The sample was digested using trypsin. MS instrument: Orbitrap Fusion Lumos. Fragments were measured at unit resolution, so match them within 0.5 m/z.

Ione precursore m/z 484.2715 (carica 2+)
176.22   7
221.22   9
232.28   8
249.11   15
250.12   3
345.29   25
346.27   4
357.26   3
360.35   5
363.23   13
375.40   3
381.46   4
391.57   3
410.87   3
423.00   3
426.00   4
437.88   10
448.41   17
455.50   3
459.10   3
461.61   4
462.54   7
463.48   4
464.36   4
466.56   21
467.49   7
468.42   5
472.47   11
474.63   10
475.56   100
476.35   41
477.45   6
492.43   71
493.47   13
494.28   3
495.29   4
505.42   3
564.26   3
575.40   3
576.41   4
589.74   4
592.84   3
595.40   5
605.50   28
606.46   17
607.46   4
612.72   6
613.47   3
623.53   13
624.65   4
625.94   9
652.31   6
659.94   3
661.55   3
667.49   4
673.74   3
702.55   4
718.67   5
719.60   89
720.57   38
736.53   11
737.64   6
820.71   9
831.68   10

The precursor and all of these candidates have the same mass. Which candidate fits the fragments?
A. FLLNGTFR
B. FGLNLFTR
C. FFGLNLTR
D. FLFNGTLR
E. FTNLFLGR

Candidate E, FTNLFLGR. b and y ions matched to peaks: 3 for A, 3 for B, 3 for C, 2 for D and 13 for E.

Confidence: 0.99
Ion assignments: a2 at 221.22, y2 at 232.28, b2 at 249.11, y3 or b3-H2O at 345.29, b3 at 363.23, a4 at 448.41, precursor-H2O^2 at 475.56, y4 at 492.43, y4 isotope at 493.47, y5 at 605.50, b5 at 623.53, b5 isotope at 624.65, y6-NH3 at 702.55, y6 at 719.60, y6 isotope at 720.57, b6 at 736.53, b6 isotope at 737.64, y7 at 820.71